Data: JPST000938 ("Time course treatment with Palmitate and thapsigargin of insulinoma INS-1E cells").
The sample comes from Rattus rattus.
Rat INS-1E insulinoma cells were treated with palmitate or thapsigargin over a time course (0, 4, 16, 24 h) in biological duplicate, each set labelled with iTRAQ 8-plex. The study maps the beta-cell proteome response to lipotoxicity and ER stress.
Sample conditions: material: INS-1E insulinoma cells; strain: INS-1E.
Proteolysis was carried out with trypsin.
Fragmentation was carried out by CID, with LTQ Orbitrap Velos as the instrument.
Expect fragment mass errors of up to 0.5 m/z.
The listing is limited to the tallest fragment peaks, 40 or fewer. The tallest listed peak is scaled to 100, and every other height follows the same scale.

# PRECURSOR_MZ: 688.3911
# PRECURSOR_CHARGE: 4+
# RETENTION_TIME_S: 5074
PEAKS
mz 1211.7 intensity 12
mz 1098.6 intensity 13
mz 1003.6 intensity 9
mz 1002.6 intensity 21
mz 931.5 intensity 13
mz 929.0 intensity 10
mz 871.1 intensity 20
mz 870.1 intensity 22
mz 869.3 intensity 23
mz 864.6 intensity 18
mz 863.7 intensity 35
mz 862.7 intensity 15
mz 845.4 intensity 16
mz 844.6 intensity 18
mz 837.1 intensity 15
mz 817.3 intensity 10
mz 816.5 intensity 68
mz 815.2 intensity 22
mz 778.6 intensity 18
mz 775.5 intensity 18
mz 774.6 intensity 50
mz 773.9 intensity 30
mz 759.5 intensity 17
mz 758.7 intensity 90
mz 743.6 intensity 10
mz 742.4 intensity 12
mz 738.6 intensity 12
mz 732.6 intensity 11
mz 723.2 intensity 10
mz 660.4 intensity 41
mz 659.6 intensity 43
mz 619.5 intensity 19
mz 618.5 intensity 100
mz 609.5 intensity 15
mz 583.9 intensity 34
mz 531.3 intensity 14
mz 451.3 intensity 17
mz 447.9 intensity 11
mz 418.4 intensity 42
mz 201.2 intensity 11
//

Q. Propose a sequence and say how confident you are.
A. (+304.21)-ILQDIDRELDLVERESAK(+304.21)
P(correct): 99%
Also possible: none

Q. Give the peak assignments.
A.
y8²⁺: 618.5
b10²⁺: 758.7
b4: 774.6
b3: 659.6
b1: 418.4
y12³⁺: 583.9
b11²⁺: 815.2
b6: 1002.6
y17³⁺: 778.6
b4 13C: 775.5
y1: 451.3
y3: 609.5
b2: 531.3
y4: 738.6
y5²⁺: 447.9
y10²⁺: 732.6
b13²⁺: 929.0
b6 13C: 1003.6

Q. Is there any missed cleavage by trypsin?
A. 2; cleavage was missed after R7 and R14.

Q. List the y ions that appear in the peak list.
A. y1, y3, y4, y5, y8, y10, y12 and y17.

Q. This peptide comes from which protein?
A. Protein piccolo (Pclo, Q9JKS6, Rattus norvegicus), residues 3708 to 3725.